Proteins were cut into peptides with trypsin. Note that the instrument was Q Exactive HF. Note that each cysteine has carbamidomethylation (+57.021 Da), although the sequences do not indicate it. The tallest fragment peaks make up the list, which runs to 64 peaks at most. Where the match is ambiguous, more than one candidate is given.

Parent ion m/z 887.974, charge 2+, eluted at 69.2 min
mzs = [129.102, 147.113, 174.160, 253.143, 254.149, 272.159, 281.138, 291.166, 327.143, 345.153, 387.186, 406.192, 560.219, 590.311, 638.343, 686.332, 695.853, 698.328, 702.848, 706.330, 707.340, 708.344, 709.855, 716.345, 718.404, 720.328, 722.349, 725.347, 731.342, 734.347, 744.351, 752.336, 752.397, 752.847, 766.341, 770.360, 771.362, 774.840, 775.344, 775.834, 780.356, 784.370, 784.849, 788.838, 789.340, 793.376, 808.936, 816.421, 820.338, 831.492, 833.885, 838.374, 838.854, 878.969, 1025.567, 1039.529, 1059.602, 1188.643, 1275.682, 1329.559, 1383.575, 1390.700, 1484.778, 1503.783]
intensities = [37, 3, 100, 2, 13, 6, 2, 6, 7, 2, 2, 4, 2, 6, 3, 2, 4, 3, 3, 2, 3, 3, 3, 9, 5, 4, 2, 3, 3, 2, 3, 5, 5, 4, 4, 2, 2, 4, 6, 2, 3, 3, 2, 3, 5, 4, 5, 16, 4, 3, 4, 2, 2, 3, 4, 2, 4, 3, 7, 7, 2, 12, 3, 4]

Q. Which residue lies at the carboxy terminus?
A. Lysine, K.

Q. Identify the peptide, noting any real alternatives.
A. GTLIDSEDLIKALDSGK, 99%

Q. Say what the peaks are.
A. {"y1-H2O": 129.10, "y1": 147.11, "b3-H2O": 254.15, "b3": 272.16, "y3": 291.17, "ALDS internal": 387.19, "y4": 406.19, "y6": 590.31, "y12++": 638.34, "y13++": 695.85, "b7-H2O": 698.33, "b7": 716.35, "y7": 718.40, "y14++": 752.40, "y15++": 808.94, "y8": 831.49, "precursor-H2O++": 878.97, "b10-H2O": 1039.53, "y10": 1059.60, "y11": 1188.64, "y12": 1275.68, "y13": 1390.70, "b14": 1484.78, "y14": 1503.78}

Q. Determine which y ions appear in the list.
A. y1, y3, y4, y6, y7, y8, y10, y11, y12, y13, y14 and y15.

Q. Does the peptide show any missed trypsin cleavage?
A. 1 skipped, after K11.